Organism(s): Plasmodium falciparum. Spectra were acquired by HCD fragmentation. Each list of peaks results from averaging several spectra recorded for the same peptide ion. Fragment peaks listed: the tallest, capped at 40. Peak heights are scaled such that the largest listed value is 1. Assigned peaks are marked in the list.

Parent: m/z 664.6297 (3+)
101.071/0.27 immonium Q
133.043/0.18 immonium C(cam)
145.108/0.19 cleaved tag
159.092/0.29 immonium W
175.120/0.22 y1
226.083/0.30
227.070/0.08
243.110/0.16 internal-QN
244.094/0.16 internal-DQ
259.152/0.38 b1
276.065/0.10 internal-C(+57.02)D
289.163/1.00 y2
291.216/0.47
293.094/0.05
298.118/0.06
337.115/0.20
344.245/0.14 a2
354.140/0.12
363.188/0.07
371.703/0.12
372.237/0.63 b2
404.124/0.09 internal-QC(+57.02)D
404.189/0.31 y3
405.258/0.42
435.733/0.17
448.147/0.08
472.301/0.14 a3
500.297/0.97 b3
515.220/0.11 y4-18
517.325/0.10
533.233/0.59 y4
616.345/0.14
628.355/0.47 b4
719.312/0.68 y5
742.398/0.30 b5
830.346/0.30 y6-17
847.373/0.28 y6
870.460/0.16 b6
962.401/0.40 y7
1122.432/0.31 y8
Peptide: (+144.10)-NIQQNQC(+57.02)DQWEDNR, confident
Modified residues: an iTRAQ 4-plex tag on the N-terminus and carbamidomethylation on C7
Molecular formula: C77[13C]3H122N27[15N]O30S
Theoretical neutral mass: 1990.8673 Da
Share of listed intensity explained: 79%
Backbone bonds with an ion: 13 of 13
Source protein: Guanylate cyclase alpha (GCalpha, Q8IHY1)
Residues: 1097-1110